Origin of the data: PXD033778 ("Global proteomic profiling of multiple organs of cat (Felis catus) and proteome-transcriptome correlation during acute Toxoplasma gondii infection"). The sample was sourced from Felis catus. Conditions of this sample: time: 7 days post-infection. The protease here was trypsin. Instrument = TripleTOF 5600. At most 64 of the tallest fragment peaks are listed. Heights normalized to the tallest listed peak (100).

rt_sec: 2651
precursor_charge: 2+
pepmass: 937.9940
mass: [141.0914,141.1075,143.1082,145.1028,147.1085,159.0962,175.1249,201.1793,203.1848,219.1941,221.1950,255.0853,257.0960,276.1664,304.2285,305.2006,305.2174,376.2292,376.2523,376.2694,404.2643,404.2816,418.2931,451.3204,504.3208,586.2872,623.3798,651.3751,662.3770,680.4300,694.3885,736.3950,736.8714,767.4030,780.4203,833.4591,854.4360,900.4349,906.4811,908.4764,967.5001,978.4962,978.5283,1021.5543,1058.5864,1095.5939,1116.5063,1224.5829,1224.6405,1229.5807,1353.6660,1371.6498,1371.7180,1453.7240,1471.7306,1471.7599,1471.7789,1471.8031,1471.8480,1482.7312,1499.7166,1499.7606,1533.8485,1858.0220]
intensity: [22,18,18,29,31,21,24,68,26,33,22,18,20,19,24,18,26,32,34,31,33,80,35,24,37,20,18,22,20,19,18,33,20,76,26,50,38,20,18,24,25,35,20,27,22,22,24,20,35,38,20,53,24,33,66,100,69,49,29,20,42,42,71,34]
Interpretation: (+304.21)-AQFEQLC(+57.02)ASLFTR 99%
Molecular formula: C76[13C]7H131N22[15N]O24S
Theoretical neutral mass: 1873.9663 Da
Error: +3.8 ppm
Bonds covered: 8 of 12
Source protein: Heat shock protein family A (Hsp70) member 4 like (HSPA4L, A0ABI7XGG8)
Protein's organism: Felis catus
Peaks accounted for:
276.1664  y2
376.2523  b1
623.3798  a3
651.3751  b3
694.3885  y6
780.4203  b4
854.4360  y7
908.4764  b5
967.5001  y8
1021.5543  b6
1224.5829  y10
1353.6660  y11-H2O
1371.6498  y11
1482.7312  y12-NH3
1499.7166  y12